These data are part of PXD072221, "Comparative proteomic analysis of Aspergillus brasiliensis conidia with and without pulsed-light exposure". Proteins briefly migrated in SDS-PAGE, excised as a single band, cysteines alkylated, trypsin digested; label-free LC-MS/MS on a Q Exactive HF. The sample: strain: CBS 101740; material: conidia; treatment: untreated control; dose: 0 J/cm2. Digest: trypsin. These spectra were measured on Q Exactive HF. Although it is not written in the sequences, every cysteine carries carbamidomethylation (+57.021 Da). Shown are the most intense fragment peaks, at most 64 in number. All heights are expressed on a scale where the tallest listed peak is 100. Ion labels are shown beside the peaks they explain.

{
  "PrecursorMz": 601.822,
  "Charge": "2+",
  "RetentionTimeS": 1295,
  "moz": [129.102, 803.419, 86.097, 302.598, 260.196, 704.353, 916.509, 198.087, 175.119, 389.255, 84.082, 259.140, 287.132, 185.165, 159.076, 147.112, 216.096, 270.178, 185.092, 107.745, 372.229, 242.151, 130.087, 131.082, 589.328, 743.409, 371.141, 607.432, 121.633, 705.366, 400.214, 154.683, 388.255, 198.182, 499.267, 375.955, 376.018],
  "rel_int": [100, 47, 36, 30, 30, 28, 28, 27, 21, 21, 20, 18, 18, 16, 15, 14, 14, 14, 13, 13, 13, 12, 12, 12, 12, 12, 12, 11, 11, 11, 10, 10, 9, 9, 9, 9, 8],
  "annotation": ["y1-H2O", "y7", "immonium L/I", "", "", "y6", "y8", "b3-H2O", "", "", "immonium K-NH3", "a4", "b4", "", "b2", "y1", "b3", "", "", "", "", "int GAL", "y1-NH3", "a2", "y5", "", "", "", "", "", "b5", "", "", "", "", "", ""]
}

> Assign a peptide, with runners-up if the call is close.
GTGALVDQNTVK 0.99

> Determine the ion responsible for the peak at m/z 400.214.
At m/z 400.214 the ion is b5, which denotes the first 5 residues (GTGAL), charge 1+.

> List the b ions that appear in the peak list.
b2, b3, b4 and b5.